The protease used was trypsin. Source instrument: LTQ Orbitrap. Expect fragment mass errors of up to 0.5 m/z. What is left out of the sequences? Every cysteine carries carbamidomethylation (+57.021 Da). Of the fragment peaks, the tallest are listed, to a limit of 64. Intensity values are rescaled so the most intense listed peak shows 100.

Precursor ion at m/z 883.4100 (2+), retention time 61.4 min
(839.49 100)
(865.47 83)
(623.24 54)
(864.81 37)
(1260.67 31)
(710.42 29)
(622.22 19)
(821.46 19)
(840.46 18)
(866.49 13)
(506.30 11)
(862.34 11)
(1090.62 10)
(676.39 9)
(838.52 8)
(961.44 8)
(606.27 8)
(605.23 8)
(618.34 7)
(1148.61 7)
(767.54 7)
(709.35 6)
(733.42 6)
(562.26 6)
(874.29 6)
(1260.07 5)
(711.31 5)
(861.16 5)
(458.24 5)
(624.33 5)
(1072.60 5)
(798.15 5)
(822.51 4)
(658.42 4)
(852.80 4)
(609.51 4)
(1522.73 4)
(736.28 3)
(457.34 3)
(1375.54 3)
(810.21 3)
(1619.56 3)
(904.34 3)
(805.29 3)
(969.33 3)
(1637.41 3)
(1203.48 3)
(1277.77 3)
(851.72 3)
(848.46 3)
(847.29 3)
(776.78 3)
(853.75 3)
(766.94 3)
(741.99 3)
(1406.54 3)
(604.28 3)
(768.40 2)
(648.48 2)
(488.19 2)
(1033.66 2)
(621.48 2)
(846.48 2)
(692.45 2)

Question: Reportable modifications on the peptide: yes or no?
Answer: Nope.

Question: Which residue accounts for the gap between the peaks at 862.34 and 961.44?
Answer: Gap 99.10: valine (V), residue mass 99.07.

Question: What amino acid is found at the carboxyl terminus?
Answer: Lysine (K).

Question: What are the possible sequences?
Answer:
1. KDFDGIEVEDEENVK [99%]

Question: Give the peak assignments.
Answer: 618.34: y5, 733.42: y6, 862.34: y7, 961.44: y8, 1090.62: y9, 1260.67: y11, 1522.73: y13, 506.30: b4, 676.39: b6, 805.29: b7, 1033.66: b9, 1148.61: b10, 1277.77: b11, 1406.54: b12, 1072.60: y9-H2O, 488.19: b4-H2O, 658.42: b6-H2O, 648.48: a6

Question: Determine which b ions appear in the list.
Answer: b4, b6, b7, b9, b10, b11 and b12.

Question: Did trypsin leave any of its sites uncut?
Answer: missed=1; after K1.

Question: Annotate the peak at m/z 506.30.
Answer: mz=506.30; ion=b4; description=the first 4 residues (KDFD), charge 1+

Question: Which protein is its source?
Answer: ATP-dependent RNA helicase DOB1 (MTR4, P47047), residues 630 to 644.